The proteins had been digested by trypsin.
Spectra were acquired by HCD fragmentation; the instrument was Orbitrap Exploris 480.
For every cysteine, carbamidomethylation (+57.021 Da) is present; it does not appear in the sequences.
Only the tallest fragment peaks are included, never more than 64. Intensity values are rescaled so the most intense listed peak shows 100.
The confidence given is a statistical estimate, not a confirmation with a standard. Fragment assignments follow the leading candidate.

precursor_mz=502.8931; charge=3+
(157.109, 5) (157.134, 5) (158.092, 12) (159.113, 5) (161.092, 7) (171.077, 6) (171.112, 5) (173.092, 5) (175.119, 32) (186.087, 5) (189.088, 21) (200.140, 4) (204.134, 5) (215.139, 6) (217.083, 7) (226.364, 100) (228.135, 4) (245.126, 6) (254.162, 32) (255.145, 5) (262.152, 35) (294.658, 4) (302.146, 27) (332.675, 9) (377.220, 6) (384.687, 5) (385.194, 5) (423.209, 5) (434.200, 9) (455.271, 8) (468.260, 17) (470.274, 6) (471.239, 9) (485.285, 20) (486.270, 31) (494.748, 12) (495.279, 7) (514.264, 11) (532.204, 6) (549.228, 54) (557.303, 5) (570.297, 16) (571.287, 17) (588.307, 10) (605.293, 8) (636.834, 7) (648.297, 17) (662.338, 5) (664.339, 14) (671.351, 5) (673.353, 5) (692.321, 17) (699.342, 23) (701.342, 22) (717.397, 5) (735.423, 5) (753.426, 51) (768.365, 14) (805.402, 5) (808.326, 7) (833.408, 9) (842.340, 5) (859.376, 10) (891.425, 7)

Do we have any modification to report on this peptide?
Yes, namely deamidation on N9.

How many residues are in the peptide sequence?
13 residues in total.

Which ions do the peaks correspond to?
175.12: y1 +R; 262.15: y2 +S; 434.20: y4 +GD; 549.23: y5 +N[Deamidated]; 648.30: y6 +V; 808.33: y7 +C; 514.26: b4; 571.29: b5 +G; 699.34: b6 +Q; 859.38: b7 +C; 157.11: y1-H2O; 158.09: y1-NH3; 245.13: y2-NH3; 532.20: y5-NH3; 486.27: a4; 671.35: a6

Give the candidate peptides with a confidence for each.
DRELGQCVN[Deamidated]GDSR
Conf.: 98%

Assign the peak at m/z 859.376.
m/z 859.376 is identified as b7, representing the first 7 residues (DRELGQC), charge 1+.